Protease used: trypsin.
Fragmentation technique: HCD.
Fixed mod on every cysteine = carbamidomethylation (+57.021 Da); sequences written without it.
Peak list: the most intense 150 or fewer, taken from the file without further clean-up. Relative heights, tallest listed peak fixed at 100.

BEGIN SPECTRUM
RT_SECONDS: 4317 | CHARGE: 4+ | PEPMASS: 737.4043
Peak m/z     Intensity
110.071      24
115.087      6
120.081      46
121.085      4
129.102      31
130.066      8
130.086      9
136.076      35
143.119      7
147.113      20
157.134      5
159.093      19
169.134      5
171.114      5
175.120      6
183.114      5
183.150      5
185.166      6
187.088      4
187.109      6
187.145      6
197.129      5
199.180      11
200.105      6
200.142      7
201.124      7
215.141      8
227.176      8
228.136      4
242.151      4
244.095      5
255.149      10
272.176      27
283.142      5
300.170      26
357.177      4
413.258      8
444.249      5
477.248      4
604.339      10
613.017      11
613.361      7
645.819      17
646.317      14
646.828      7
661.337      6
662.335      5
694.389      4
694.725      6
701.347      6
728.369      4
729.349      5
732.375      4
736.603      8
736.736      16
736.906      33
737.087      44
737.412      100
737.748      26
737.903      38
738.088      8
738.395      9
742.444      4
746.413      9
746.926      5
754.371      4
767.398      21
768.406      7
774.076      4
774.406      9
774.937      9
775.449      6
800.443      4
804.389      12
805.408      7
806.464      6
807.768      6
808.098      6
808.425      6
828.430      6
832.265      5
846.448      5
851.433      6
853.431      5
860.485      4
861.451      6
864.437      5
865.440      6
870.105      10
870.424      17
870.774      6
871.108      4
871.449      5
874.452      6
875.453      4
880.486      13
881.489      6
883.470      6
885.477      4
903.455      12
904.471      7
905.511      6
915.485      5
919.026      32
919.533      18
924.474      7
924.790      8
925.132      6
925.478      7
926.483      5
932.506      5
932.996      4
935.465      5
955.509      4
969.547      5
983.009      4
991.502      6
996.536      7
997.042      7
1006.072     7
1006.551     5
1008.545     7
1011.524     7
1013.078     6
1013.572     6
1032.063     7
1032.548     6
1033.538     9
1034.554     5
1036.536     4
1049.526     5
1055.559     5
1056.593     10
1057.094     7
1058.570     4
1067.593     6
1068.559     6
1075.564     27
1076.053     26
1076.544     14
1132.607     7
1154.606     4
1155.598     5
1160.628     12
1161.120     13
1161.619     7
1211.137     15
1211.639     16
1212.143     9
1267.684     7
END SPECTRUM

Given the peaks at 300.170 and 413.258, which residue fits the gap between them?
Subtraction gives 113.088, which matches the residue mass of leucine or isoleucine (L/I) (113.084).

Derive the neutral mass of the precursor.
2945.588 Da, which is the difference m/z − 1.00728 multiplied by 4.

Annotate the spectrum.
129.10 [y1-18], 130.09 [y1-17], 136.08 [Imm-Y], 147.11 [y1], 159.09 [Imm-W], 228.14 [internal VGA], 272.18 [a2], 300.17 [b2], 413.26 [b3], 604.34 [y5], 737.41 [parent^4], 767.40 [y6], 768.41 [y6 13C], 774.08 [y21^3], 774.41 [y21^3 13C], 807.77 [y22^3], 808.10 [y22^3 13C], 860.49 [b16-17^2], 880.49 [y7], 881.49 [y7 13C], 932.51 [y16^2], 991.50 [y8-17], 996.54 [y17^2], 997.04 [y17^2 13C], 1008.55 [y8], 1032.06 [y18^2], 1075.56 [y19^2], 1160.63 [y21^2], 1211.14 [y22^2], 1211.64 [y22^2 13C], 1212.14 [y22^2 13C2], 1267.68 [y23^2]

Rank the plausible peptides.
1) WLLLTGISAQQNRVVGAMQLYSVDRK [99%]

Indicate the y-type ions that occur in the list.
y1, y5, y6, y7, y8, y16, y17, y18, y19, y21, y22 and y23.

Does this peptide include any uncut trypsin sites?
2, C-terminal to R13 and R25.